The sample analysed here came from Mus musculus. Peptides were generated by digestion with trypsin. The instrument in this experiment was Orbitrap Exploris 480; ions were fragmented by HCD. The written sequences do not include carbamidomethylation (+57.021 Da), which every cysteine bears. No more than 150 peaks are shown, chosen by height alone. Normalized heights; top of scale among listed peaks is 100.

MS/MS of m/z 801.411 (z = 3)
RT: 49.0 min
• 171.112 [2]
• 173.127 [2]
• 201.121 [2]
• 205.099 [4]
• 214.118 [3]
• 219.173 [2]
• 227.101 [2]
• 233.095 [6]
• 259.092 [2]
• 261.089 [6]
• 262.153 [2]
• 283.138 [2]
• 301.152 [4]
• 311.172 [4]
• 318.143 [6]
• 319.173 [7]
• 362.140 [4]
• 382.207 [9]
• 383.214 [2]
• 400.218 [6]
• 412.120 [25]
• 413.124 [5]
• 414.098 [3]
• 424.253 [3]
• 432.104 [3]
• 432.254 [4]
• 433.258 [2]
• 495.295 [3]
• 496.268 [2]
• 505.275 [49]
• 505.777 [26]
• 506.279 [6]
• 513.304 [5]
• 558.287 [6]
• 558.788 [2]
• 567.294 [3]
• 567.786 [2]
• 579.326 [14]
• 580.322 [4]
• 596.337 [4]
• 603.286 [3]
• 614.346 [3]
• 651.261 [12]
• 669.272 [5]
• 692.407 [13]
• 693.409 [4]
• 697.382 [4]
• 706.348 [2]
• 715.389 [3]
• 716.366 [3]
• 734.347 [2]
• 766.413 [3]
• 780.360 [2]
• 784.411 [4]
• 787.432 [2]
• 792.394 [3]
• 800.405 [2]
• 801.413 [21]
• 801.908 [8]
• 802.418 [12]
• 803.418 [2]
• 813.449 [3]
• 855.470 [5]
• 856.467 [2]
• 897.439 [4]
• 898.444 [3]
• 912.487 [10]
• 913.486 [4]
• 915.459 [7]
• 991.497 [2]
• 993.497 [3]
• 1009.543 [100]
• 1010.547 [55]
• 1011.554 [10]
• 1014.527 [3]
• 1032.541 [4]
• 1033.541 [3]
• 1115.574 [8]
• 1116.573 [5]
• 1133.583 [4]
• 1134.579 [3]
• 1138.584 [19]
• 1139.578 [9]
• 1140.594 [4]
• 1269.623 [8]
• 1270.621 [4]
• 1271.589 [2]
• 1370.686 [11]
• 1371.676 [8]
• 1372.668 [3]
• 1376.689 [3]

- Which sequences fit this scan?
    AAASVLTTSMVTMEPGYLFLGSR 99%

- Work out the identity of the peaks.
  262.153 y2 +SR, 319.173 y3 +G, 432.254 y4 +L, 579.326 y5 +F, 692.407 y6 +L, 855.470 y7 +Y, 912.487 y8 +G, 1009.543 y9 +P, 505.275 y9++, 1138.584 y10 +E, 1269.623 y11 +M, 1370.686 y12 +T, 214.118 b3 +AAA, 301.152 b4 +S, 400.218 b5 +V, 513.304 b6 +L, 614.346 b7 +T, 715.389 b8 +T, 1032.541 b11 +SMV, 1133.583 b12 +T, 496.268 y9-H2O++, 792.394 y14-NH3++, 993.497 y18-NH3++, 283.138 b4-H2O, 382.207 b5-H2O, 495.295 b6-H2O, 596.337 b7-H2O, 697.382 b8-H2O, 784.411 b9-H2O, 915.459 b10-H2O, 1014.527 b11-H2O, 1115.574 b12-H2O, 171.112 internal-LG, 173.127 internal-VT-CO, 201.121 internal-VT, 205.099 internal-TM-CO, 227.101 internal-EP, 233.095 internal-TM, 261.089 internal-ME, 318.143 internal-PGY, 383.214 b5-H2O iso1, 433.258 y4 iso1, 505.777 y9++ iso1, 506.279 y9++ iso2, 693.409 y6 iso1, 856.467 y7 iso1, 913.486 y8 iso1, 1010.547 y9 iso1, 1011.554 y9 iso2, 1033.541 b11 iso1, 1116.573 b12-H2O iso1, 1134.579 b12 iso1, 1139.578 y10 iso1, 1270.621 y11 iso1

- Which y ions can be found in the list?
  y2, y3, y4, y5, y6, y7, y8, y9, y10, y11 and y12.

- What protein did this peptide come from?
  Cleavage and polyadenylation specificity factor subunit 1 (Cpsf1, Q9EPU4), residues 365 to 387.